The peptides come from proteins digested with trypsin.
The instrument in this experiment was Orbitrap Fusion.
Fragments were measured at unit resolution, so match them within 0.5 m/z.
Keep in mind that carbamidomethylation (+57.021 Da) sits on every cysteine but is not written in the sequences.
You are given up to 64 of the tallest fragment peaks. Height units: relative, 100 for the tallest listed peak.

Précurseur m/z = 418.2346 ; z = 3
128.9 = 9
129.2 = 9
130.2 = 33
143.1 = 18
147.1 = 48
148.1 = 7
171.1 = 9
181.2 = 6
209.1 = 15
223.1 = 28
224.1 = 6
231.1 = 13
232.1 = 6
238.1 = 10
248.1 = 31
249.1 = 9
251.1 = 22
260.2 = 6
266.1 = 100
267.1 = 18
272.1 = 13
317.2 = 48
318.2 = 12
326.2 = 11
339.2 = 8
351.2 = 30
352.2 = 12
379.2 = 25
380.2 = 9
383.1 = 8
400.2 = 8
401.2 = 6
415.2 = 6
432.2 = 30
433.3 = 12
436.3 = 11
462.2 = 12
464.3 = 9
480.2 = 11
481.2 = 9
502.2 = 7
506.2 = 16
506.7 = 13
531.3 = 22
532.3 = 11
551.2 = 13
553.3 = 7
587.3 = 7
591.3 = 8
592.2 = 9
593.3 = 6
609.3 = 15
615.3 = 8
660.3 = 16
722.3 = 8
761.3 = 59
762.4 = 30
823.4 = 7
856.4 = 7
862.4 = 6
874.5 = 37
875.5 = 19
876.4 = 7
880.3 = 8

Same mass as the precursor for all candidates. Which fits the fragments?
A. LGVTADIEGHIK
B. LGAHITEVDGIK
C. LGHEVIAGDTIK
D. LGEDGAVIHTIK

Pick B, LGAHITEVDGIK.

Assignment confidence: 99%
Ion assignments: 266.1 = y5(2+); 761.3 = y7; 317.2 = y3; 147.1 = y1; 874.5 = y8; 762.4 = y7 iso1; 351.2 = a4; 432.2 = y4; 379.2 = b4; 531.3 = y5; 875.5 = y8 iso1; 143.1 = a2; 506.2 = y9(2+); 660.3 = y6; 433.3 = y4 iso1; 171.1 = b2; 464.3 = a5; 380.2 = b4 iso1; 722.3 = b7; 856.4 = y8-H2O; 415.2 = y4-NH3; 260.2 = y2